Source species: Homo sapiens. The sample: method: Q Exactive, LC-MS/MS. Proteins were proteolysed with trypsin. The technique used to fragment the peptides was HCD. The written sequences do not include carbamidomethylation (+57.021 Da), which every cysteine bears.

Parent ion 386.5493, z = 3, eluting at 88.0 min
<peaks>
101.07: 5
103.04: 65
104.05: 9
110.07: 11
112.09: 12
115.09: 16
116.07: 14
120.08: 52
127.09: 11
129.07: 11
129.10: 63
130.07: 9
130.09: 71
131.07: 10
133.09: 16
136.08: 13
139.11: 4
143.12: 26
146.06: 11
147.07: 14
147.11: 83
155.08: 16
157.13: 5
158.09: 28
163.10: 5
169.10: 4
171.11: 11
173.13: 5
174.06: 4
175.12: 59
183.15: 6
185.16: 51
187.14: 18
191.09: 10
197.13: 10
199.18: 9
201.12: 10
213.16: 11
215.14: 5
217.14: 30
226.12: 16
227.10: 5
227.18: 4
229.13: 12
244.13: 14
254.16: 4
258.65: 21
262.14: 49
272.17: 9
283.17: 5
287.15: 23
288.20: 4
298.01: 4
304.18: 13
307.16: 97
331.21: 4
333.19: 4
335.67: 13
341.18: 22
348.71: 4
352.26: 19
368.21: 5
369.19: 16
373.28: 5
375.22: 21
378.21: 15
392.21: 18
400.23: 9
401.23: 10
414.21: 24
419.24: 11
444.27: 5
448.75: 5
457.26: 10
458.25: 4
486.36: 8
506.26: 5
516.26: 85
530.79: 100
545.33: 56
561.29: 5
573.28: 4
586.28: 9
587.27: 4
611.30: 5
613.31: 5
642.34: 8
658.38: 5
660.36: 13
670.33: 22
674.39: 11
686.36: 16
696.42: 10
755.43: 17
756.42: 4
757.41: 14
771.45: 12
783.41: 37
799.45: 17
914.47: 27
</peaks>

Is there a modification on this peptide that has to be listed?
Modified: yes (deamidation on N5).

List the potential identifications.
PFRPN(+0.98)GLLDK (confident, 99%)

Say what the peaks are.
| m/z | ion |
|---|---|
| 147.11 | y1 |
| 262.14 | y2 |
| 375.22 | y3 |
| 545.33 | y5 |
| 660.36 | y6 |
| 757.41 | y7 |
| 457.26 | y8(2+) |
| 530.79 | y9(2+) |
| 401.23 | b3 |
| 201.12 | b3(2+) |
| 613.31 | b5 |
| 307.16 | b5(2+) |
| 670.33 | b6 |
| 335.67 | b6(2+) |
| 783.41 | b7 |
| 392.21 | b7(2+) |
| 448.75 | b8(2+) |
| 506.26 | b9(2+) |
| 129.10 | y1-H2O |
| 130.09 | y1-NH3 |
| 244.13 | y2-H2O |
| 642.34 | y6-H2O |
| 217.14 | a2 |
| 143.12 | int GL-CO |
| 171.11 | int GL |
| 199.18 | int LL-CO |
| 227.18 | int LL |
| 254.16 | int RP |
| 304.18 | int FR |
| 369.19 | int RPN(+0.98) |
| 516.26 | int FRPN(+0.98) |
| 112.09 | immonium R-NH3 |
| 120.08 | immonium F |

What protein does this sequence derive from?
Cytochrome P450 2D6 (CYP2D6, P10635), residues 171 to 180; number of other genes with the same peptide: 1.

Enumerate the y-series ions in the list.
y1, y2, y3, y5, y6, y7, y8 and y9.

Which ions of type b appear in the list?
b3, b5, b6, b7, b8 and b9.

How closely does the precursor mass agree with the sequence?
Error in ppm: +1.7 (calculated m/z 386.5486).